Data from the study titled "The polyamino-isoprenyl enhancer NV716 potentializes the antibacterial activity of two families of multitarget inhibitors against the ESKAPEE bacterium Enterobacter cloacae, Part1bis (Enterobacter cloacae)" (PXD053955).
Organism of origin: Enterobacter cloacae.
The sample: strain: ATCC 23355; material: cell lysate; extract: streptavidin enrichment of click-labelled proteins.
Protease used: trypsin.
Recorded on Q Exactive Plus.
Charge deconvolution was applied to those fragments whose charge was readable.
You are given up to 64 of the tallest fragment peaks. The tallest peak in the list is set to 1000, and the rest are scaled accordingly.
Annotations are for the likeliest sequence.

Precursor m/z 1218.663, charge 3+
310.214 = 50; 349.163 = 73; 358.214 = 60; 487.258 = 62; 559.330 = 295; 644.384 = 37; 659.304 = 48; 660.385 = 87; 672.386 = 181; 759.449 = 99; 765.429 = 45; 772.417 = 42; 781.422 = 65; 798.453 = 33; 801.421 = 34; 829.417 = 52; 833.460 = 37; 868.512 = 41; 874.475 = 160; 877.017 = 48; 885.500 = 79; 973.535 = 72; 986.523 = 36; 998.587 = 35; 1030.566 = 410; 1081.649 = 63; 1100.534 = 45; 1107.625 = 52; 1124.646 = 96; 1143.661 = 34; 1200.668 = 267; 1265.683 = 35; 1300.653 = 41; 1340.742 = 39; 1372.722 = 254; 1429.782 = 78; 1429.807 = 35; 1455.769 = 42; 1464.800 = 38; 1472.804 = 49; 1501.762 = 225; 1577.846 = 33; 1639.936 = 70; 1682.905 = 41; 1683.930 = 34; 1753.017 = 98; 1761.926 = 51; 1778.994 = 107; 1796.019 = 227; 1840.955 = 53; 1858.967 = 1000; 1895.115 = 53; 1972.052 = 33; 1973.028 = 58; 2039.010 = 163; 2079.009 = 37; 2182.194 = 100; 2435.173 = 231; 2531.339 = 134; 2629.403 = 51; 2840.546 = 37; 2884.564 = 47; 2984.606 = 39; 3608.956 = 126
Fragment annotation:
y5	559.33
y6 +T	660.39
y7 +V	759.45
y8 +D	874.48
y9 +V	973.54
y10 +G	1030.57
y11 +I	1143.66
y12 +G	1200.67
y14 +GD	1372.72
y15 +E	1501.76
y17 +FI	1761.93
y18 +P	1858.97
y19 +I	1972.05
y19 2+	986.52
y21 +PI	2182.19
y24 2+ +PHN	1265.68
y25 +V	2629.40
b7	798.45
b10 +INV	1124.65
b13 +PHN	1472.80
b16 +PII	1796.02
y18-H2O	1840.96
b3-H2O	310.21
b7-NH3	781.42
b10-NH3	1107.63
b12-H2O	1340.74
b13-NH3	1455.77
b15-NH3 2+	833.46
b16-NH3	1778.99
internal-PHN	349.16
internal-IPF	358.21
internal-PFIE	487.26
internal-PFIEGD	659.30
internal-PHNPII	672.39
y19 isotope	1973.03
Proposed peptides:
#1 ITLQNGK[+43.0058]INVPHNPIIPFIEGDGIGVDVTPAMLK, 90%
Modifications: carbamylation on K7
Chemical formula: C165H269N43O48S
Monoisotopic mass: 3652.9651 Da
Matched intensity: 71%
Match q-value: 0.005
Measured neutral mass: 3652.967 Da
Stretches of unproven order: I1-K7, I8-N9, P11-N13, P14-I15, F18-I19, G21-D22, P30-K34